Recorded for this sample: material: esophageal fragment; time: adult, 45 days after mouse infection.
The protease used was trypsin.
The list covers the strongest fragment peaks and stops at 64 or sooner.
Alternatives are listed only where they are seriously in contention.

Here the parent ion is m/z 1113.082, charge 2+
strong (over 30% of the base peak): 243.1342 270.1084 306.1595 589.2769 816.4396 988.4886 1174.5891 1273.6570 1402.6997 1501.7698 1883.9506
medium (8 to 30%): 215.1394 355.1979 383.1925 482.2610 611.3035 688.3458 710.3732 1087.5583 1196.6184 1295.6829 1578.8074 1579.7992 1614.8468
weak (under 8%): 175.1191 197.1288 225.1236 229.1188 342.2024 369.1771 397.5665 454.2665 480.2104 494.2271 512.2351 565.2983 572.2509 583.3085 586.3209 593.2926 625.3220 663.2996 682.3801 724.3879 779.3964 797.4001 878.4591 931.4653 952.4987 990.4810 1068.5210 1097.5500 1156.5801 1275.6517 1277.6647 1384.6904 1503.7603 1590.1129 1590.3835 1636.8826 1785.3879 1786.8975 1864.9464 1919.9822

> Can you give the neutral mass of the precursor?
First m/z − 1.00728, then × 2: 2224.149 Da.

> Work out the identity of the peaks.
y1 +R at 175.1191; y2 +M at 306.1595; y5 +PAD at 589.2769; y6 +V at 688.3458; y7 +K at 816.4396; y8 +D at 931.4653; y9 +G at 988.4886; y10 +V at 1087.5583; y11 +S at 1174.5891; y12 +V at 1273.6570; y13 +E at 1402.6997; y14 +V at 1501.7698; y15 +I at 1614.8468; y17 +GD at 1786.8975; y18 +P at 1883.9506; b2 +EL at 243.1342; b3 +V at 342.2024; b6 +PGD at 611.3035; b7 +I at 724.3879; b9 +VE at 952.4987; b16 at 1636.8826; b19 +PAD at 1919.9822; y5-17 at 572.2509; y11-18 at 1156.5801; y13-18 at 1384.6904; b2-18 at 225.1236; b6-18 at 593.2926; a2 at 215.1394; a6 at 583.3085; internal VP at 197.1288; internal DI at 229.1188; internal PGD at 270.1084; internal VPGD at 369.1771; internal PGDI at 383.1925; internal PGDIV at 482.2610

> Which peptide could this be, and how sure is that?
ELVPGDIVEVSVGDKVPADMR, almost certain, 99%

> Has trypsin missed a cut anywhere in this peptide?
1 left uncut: after K15.

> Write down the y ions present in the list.
y1, y2, y5, y6, y7, y8, y9, y10, y11, y12, y13, y14, y15, y17 and y18.

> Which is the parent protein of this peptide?
Calcium-transporting ATPase (A0A5K4EN06), residues 144 to 164 (shared; other genes: 2).

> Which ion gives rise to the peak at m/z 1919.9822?
Ion b19 is the peak at m/z 1919.9822: the first 19 residues (ELVPGDIVEVSVGDKVPAD), charge 1+.